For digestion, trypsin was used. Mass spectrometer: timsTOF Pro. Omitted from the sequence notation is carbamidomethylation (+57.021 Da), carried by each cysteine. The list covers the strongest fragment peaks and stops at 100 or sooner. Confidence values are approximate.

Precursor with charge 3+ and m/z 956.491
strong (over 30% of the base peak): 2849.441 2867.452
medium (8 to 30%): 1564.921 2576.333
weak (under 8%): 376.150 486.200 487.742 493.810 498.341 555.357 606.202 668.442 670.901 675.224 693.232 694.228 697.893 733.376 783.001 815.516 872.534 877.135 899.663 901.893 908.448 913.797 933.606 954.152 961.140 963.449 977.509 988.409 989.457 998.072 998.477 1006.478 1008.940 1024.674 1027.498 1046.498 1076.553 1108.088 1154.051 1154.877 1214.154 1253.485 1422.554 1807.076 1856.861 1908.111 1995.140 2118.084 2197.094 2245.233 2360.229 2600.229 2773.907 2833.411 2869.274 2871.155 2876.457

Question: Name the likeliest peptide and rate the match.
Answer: QYTDDSYSTEIPKPAWLGFLGPIIR
Est. probability: 99%
Also possible: none close

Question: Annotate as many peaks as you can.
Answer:
- 376.15: b3-NH3
- 498.34: y4
- 555.36: y5
- 606.20: b5-NH3
- 668.44: y6
- 693.23: b6-NH3
- 815.52: y7
- 872.53: y8
- 989.46: b17-H2O++
- 998.07: y18++
- 998.48: b17++
- 1564.92: y14
- 1807.08: y16
- 1908.11: y17
- 1995.14: y18
- 2245.23: y20
- 2360.23: y21
- 2576.33: y23
- 2867.45: p

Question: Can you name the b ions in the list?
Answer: b17.